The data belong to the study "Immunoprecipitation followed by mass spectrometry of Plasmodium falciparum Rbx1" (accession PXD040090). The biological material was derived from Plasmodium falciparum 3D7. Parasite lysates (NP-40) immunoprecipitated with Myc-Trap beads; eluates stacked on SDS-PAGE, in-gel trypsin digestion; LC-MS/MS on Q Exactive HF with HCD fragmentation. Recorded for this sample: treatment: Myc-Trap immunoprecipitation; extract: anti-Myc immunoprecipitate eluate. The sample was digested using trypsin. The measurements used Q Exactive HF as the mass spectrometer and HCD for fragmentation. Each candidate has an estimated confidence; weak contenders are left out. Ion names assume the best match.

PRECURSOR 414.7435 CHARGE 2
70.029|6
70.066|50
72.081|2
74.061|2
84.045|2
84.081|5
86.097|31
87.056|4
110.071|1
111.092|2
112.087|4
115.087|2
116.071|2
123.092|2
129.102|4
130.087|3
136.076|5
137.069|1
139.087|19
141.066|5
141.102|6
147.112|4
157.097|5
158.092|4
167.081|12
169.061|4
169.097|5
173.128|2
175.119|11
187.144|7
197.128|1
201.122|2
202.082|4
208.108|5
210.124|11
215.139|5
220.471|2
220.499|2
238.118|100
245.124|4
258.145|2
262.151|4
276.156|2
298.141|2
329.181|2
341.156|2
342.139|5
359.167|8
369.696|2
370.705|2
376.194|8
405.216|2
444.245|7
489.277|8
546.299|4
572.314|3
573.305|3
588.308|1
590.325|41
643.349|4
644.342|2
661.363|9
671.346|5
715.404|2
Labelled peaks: 147.112 is y1; 276.156 is y2; 444.245 is y4; 715.404 is y7; 201.122 is b2; 129.102 is y1-H2O; 130.087 is y1-NH3; 258.145 is y2-H2O; 329.181 is y3-H2O; 173.128 is a2; 298.141 is internal PAE; 70.066 is imm(P); 84.045 is imm(E-H2O); 84.081 is imm(K-NH3); 86.097 is imm(L/I)
Sequence: ISALPAEK [99%]
Modifications: none
Monoisotopic mass: 827.4753 Da
Bond coverage: 5 of 7
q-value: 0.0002
Protein: VPS13 domain-containing protein, putative (PF3D7_1346400, C0H5H6)